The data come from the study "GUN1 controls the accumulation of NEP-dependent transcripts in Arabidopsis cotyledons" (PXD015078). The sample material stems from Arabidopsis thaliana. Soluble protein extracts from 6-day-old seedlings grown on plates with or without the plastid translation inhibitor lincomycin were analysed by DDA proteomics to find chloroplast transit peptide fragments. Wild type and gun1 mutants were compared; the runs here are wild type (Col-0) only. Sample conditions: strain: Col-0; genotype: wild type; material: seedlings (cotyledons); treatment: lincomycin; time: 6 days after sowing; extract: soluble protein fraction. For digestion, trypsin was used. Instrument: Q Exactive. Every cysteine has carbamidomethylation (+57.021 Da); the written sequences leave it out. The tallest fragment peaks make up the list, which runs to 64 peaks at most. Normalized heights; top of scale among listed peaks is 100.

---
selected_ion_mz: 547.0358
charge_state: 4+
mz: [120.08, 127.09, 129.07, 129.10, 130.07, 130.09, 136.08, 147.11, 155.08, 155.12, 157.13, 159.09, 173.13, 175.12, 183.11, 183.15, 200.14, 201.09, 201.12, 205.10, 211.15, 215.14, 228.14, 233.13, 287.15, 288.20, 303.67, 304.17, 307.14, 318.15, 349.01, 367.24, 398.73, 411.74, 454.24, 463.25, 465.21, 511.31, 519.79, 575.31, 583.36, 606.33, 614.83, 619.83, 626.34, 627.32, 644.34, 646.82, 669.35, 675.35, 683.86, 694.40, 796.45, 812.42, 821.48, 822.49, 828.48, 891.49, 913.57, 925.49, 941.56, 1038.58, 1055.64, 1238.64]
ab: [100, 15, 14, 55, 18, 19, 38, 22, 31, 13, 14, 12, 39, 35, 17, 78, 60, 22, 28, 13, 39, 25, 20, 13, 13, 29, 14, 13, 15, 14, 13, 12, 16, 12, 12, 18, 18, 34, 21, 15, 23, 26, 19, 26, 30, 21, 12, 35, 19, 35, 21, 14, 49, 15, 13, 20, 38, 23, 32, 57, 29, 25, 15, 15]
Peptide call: NLGPYVATMAEIEGLDAHKR
Assignment confidence: good
PTMs: none | Elemental formula: C95H153N27O30S | Theoretical neutral mass: 2184.0997 Da | Mass error: +6.6 ppm | Share of listed intensity explained: 32% | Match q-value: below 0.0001 | Order not shown by the fragments: N1-L2, G3-V6, A7-M9, A10-E11, G14-L15, A17-K19
Peak annotations: 136.08 (immonium Y), 175.12 (y1), 200.14 (a2), 228.14 (b2), 318.15 (int GPY), 398.73 (y7++), 454.24 (y8-H2O++), 463.25 (y8++), 511.31 (y4), 519.79 (y9++), 575.31 (y10-H2O++), 619.83 (y11++), 626.34 (y5), 627.32 (b6-NH3), 644.34 (b6), 796.45 (y7), 812.42 (y15-NH3++), 925.49 (y8), 1038.58 (y9)